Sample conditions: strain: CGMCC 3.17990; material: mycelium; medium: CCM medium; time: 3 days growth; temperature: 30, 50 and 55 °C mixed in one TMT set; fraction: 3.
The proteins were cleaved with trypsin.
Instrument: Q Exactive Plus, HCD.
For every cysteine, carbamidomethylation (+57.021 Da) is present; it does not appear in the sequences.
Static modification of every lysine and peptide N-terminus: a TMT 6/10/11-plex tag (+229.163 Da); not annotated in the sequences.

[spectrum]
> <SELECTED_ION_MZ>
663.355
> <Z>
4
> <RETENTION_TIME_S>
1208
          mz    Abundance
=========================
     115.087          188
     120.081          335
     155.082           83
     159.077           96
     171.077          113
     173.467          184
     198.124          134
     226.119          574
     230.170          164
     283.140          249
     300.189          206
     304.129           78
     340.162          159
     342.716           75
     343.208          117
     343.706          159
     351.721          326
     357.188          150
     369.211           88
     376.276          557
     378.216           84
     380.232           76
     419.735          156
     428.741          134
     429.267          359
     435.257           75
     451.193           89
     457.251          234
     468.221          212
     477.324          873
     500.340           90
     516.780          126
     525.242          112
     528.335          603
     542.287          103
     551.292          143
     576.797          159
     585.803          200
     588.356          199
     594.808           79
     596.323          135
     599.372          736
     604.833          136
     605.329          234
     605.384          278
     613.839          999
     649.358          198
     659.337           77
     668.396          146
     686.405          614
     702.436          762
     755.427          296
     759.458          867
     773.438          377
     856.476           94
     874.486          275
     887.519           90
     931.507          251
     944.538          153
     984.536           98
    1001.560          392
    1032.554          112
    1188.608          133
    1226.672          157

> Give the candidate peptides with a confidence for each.
AQVASSTGTSSFAPQGGQGPQTK, 0.99

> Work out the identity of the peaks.
y1 376.276
y2 477.324
y3 605.384
y4 702.436
y4^2 351.721
y5 759.458
y5^2 380.232
y6 887.519
y7 944.538
y8 1001.560
y10 1226.672
y10^2 613.839
y11^2 649.358
b2 429.267
b3 528.335
b4 599.372
b5 686.405
b6 773.438
b7 874.486
b8 931.507
b9 1032.554
y3-NH3 588.356
y4-H2O^2 342.716
y4-NH3^2 343.208
y6-H2O^2 435.257
y8-NH3 984.536
y10-H2O^2 604.833
y10-NH3^2 605.329
b5-H2O 668.396
b6-H2O 755.427
b7-H2O 856.476
b11-H2O 1188.608
a3 500.340
GP internal 155.082
AS internal 159.077
PQ-CO internal 198.124
PQ internal 226.119
PQG internal 283.140
PQGG internal 340.162
PQGGQ internal 468.221
PQGGQG internal 525.242
immonium F 120.081
whole tag 230.170